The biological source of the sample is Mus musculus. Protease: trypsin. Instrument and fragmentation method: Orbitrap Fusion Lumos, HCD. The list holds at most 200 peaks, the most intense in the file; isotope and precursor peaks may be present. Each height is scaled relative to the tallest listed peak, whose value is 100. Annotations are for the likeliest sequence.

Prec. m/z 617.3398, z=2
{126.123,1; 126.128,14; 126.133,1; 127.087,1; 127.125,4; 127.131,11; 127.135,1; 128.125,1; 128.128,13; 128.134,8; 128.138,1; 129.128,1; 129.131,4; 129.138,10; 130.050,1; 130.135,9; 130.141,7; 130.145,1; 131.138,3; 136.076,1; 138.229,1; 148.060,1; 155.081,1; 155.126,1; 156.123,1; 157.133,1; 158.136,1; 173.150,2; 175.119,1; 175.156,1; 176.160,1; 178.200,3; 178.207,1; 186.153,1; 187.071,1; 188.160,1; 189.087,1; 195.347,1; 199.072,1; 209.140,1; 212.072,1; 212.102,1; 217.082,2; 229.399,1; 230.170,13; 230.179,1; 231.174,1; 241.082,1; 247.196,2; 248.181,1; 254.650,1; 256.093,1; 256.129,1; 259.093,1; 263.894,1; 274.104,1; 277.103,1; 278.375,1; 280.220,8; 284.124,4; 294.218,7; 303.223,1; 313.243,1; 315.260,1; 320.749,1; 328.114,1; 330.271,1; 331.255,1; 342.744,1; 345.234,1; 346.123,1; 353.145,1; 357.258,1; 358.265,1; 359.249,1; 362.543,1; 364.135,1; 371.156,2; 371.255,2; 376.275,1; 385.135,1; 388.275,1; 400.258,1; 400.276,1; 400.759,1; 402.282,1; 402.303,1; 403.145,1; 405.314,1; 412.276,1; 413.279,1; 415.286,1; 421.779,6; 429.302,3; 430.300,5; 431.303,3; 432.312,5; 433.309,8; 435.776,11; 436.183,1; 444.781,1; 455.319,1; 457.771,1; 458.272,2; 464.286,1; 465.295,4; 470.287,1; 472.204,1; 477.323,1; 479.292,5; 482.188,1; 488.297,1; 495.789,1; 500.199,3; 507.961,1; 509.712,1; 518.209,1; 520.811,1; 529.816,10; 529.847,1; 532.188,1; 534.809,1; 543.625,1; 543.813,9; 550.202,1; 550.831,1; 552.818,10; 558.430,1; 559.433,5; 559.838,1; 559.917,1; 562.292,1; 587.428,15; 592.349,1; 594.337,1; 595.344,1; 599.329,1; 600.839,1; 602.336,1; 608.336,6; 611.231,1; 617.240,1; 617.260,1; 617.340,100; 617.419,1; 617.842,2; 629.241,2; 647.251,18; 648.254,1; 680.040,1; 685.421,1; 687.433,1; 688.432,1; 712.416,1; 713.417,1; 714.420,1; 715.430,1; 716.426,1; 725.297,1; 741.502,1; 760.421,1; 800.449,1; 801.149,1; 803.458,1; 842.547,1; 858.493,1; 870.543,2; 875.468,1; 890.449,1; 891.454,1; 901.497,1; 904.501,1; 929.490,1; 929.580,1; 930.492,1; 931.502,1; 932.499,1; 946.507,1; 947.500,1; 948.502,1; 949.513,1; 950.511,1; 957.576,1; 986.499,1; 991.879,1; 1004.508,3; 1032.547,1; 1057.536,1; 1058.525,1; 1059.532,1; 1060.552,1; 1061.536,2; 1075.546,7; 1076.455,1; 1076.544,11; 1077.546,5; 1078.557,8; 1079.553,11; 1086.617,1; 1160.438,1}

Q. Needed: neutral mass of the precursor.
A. First m/z − 1.00728, then × 2: 1232.665 Da.

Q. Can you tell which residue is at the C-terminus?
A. Residue: glutamate (E).

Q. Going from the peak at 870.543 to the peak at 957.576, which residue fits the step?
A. The difference is 87.033, which corresponds to serine (S), residue mass 87.032.

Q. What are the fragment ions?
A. y1 +E 148.060; y2 +E 277.103; y3 +S 364.135; y5 +GE 550.202; y6 +P 647.251; b1 +(tmt)-K(tmt) 587.428; b3 +PG 741.502; b4 +E 870.543; b4²⁺ 435.776; b5 +S 957.576; b5²⁺ 479.292; b6 +E 1086.617; b6²⁺ 543.813; y1-H2O 130.050; y2-H2O 259.093; y3-H2O 346.123; y5-H2O 532.188; y6-H2O 629.241; b5-H2O²⁺ 470.287; b6-H2O²⁺ 534.809; a1 559.433; a4 842.547; a5 929.580; prec-H2O²⁺ 608.336; prec²⁺ 617.340; internal GES-H2O 256.093; internal GES 274.104; internal PGE 284.124; internal PGES 371.156; internal GESE 403.145; internal PGESE 500.199; cleaved tag 230.170; tag reporter 126.123; tag reporter 126.128; tag reporter 126.133; tag reporter 127.125; tag reporter 127.131; tag reporter 127.135; tag reporter 128.125; tag reporter 128.128; tag reporter 128.134; tag reporter 128.138; tag reporter 129.128; tag reporter 129.131; tag reporter 129.138; tag reporter 130.135; tag reporter 130.141; tag reporter 130.145; tag reporter 131.138; cleaved tag iso1 231.174; prec²⁺ iso1 617.842; y6 iso1 648.254

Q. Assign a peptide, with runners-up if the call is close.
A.
1) (tmt)-K(tmt)PGESEE (confidence 95%)

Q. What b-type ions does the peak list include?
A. b1, b3, b4, b5 and b6.

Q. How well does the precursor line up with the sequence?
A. The mass error is -0.3 ppm, as the calculated m/z is 617.3400.

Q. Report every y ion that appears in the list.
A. y1, y2, y3, y5 and y6.